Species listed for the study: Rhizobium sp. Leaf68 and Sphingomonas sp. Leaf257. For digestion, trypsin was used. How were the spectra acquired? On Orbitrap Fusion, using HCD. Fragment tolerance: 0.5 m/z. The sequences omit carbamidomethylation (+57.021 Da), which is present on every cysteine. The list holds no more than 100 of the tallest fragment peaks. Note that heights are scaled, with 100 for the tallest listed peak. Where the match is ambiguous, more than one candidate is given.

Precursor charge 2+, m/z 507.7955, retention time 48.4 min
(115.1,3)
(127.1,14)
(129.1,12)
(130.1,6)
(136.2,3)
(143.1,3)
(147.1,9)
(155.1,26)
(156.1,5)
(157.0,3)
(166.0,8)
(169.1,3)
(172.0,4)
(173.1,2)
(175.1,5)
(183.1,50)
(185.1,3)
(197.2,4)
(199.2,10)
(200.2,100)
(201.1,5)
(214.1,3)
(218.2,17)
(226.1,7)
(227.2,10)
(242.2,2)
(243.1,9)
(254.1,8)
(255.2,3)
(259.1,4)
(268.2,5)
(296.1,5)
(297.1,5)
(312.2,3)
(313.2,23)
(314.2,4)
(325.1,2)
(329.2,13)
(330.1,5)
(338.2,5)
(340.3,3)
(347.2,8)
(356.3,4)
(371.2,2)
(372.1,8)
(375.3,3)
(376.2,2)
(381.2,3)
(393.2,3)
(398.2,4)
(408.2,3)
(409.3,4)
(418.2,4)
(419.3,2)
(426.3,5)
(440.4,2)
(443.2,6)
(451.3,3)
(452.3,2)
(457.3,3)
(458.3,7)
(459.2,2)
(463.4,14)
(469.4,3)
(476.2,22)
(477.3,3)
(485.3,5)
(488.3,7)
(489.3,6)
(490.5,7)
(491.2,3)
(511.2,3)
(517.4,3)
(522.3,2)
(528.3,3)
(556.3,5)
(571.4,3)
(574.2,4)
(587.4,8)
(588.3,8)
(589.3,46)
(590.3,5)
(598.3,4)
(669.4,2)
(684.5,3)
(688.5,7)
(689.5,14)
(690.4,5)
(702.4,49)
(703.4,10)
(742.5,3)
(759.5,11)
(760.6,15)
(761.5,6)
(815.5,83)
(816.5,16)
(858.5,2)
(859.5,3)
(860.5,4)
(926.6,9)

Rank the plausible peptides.
1. AQLLLEEAK (firm)

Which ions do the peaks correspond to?
b2 (200.2); y7 (815.5); b2-NH3 (183.1); y6 (702.4); y5 (589.3); b3 (313.2); y4 (476.2); y2 (218.2); y7 iso1 (816.5); y8-H2O++ (463.4); y3-H2O (329.2); y1-H2O (129.1); y6 iso1 (703.4); y8-NH3 (926.6); y1 (147.1); y3 (347.2); b3-NH3 (296.1); b4 (426.3); y5 iso1 (590.3); a2 (172.0); b4-NH3 (409.3); y4 iso1 (477.3); b5-NH3 (522.3)

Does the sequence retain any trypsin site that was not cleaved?
Zero missed sites.

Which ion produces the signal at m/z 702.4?
Ion y6 is the peak at m/z 702.4: the last 6 residues (LLEEAK), charge 1+.

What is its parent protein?
Cytokinin riboside 5'-monophosphate phosphoribohydrolase (N4G62_03000, A0ABU5LM50, Sphingomonas sanguinis), residues 63 to 71 (not unique: other genes encoding it, 2).

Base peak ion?
For m/z 200.2, the assignment is b2: the first 2 residues (AQ), charge 1+.